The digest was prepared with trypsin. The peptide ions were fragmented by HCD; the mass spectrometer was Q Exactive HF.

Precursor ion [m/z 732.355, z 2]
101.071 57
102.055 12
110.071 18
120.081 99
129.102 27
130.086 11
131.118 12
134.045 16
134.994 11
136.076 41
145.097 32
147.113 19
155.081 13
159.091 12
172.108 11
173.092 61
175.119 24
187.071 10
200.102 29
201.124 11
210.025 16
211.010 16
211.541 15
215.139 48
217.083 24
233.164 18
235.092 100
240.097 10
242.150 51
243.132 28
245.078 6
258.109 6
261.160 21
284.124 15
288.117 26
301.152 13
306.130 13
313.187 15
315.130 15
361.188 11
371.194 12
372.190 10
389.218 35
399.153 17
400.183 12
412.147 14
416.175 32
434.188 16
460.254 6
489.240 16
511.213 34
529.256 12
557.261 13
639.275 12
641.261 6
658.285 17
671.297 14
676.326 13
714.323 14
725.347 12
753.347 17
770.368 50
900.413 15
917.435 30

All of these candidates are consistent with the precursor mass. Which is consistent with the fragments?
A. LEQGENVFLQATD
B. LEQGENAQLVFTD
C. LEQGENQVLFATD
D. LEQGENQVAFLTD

A = LEQGENVFLQATD.

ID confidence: very high
Peak assignments:
* 134.045 = y1
* 235.092 = y2
* 306.130 = y3
* 434.188 = y4
* 243.132 = b2
* 371.194 = b3
* 557.261 = b5
* 671.297 = b6
* 770.368 = b7
* 917.435 = b8
* 217.083 = y2-H2O
* 288.117 = y3-H2O
* 416.175 = y4-H2O
* 529.256 = y5-H2O
* 676.326 = y6-H2O
* 753.347 = b7-NH3
* 900.413 = b8-NH3
* 215.139 = a2
* 145.097 = int(AT-CO)
* 155.081 = int(AT-H2O)
* 172.108 = int(QA-CO)
* 173.092 = int(AT)
* 187.071 = int(GE)
* 200.102 = int(QA)
* 233.164 = int(FL-CO)
* 240.097 = int(EQ-H2O)
* 242.150 = int(LQ)
* 258.109 = int(EQ)
* 261.160 = int(FL)
* 301.152 = int(QAT)
* 313.187 = int(LQA)
* 315.130 = int(EQG)
* 361.188 = int(NVF)
* 389.218 = int(FLQ)
* 400.183 = int(GENV)
* 460.254 = int(FLQA)
* 101.071 = imm Q
* 102.055 = imm E
* 120.081 = imm F